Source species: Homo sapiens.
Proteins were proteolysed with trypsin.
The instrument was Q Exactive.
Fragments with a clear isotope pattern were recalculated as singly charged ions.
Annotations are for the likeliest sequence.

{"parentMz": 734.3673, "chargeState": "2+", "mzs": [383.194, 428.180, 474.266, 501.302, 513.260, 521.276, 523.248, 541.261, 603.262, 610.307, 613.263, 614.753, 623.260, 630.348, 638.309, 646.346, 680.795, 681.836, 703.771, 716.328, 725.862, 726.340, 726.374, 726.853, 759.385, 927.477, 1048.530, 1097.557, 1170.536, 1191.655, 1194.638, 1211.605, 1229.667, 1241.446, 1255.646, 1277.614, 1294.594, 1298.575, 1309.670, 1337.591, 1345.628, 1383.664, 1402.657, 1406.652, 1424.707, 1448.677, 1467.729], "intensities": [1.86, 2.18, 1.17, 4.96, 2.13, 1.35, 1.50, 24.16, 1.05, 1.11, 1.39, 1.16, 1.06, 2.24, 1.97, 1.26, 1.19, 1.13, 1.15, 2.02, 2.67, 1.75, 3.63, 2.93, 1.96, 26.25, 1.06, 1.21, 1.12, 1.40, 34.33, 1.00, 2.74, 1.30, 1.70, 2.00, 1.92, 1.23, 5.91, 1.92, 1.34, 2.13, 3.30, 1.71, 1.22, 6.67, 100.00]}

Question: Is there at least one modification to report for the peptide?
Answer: The answer is no.

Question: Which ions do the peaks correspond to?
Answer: 501.302: y4 | 630.348: y5 +E | 759.385: y6 +E | 927.477: y8 +PA | 1194.638: y11 +PGL | 1309.670: y12 +D | 428.180: b5 | 541.261: b6 +L | 638.309: b7 +P | 523.248: b6-H2O | 725.862: parent-NH3^2+ | 1467.729: parent | 383.194: int(DPGL)

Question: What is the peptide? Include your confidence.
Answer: ASDPGLPAEEPKEK, probability 0.99

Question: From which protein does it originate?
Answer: Multifunctional protein CAD (CAD, P27708), residues 1858 to 1871.

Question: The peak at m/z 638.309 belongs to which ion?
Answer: The ion b7 gives the peak at m/z 638.309; it corresponds to the first 7 residues (ASDPGLP), charge 1+.

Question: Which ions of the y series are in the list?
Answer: y4, y5, y6, y8, y11 and y12.

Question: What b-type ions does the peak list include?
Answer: b5, b6 and b7.